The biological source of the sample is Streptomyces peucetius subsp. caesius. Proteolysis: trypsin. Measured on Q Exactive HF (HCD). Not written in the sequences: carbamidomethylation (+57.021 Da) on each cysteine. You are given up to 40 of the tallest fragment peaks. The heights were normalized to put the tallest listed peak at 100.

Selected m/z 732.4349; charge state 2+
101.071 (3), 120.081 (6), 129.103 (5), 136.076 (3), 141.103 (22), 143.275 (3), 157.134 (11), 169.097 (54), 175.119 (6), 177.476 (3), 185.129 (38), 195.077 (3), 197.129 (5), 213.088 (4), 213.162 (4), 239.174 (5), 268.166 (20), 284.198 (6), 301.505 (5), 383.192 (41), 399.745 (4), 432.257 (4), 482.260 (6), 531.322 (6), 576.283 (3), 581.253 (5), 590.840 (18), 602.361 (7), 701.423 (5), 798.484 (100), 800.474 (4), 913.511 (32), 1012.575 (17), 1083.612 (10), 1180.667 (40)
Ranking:
1. LAVPAVDPVAVVTGR [99%]
Calculated mass: 1462.8508 Da; Share of listed intensity explained: 88%; Backbone bonds with an ion: 11 of 14
Ion assignments:
101.071 3 none
120.081 6 none
129.103 5 none
136.076 3 none
141.103 22 internal-PA-CO
143.275 3 none
157.134 11 a2+
169.097 54 internal-PA
175.119 6 y1+
177.476 3 none
185.129 38 b2+
195.077 3 none
197.129 5 internal-VP
213.088 4 internal-DP
213.162 4 none
239.174 5 none
268.166 20 internal-AVP
284.198 6 b3+
301.505 5 none
383.192 41 internal-PAVD
399.745 4 y8++
432.257 4 y4+
482.260 6 none
531.322 6 y5+
576.283 3 none
581.253 5 none
590.840 18 y12++
602.361 7 y6+
701.423 5 y7+
798.484 100 y8+
800.474 4 none
913.511 32 y9+
1012.575 17 y10+
1083.612 10 y11+
1180.667 40 y12+